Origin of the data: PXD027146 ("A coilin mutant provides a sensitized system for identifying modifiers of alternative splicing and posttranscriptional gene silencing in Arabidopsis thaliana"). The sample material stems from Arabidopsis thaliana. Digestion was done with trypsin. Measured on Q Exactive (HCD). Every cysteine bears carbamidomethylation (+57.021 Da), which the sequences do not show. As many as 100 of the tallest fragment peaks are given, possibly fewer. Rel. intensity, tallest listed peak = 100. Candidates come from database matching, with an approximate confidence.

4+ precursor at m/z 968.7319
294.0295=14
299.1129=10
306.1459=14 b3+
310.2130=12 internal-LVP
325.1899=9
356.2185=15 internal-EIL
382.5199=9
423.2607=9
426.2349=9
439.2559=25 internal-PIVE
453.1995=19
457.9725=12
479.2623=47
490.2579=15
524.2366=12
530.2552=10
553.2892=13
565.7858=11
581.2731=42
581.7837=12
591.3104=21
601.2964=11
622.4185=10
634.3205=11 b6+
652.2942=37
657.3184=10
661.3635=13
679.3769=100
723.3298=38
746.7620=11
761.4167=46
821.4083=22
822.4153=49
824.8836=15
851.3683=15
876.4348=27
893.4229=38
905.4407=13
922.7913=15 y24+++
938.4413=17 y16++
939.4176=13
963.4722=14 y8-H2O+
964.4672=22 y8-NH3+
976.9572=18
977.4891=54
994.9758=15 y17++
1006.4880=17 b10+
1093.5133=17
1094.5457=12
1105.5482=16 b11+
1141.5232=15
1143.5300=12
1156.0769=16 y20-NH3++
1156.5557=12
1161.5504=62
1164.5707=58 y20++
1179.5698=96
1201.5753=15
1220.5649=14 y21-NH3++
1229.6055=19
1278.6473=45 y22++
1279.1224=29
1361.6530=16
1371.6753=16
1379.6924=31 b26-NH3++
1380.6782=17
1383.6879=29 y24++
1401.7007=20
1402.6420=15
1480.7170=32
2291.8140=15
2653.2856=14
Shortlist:
  YAAISQDSGLVPIVEPEILLDGEHDIDRTYDVAEK via the M+1 peak, probability 35%
  none of these, probability 65%
Measured neutral mass: 3870.898 Da (M+1 peak)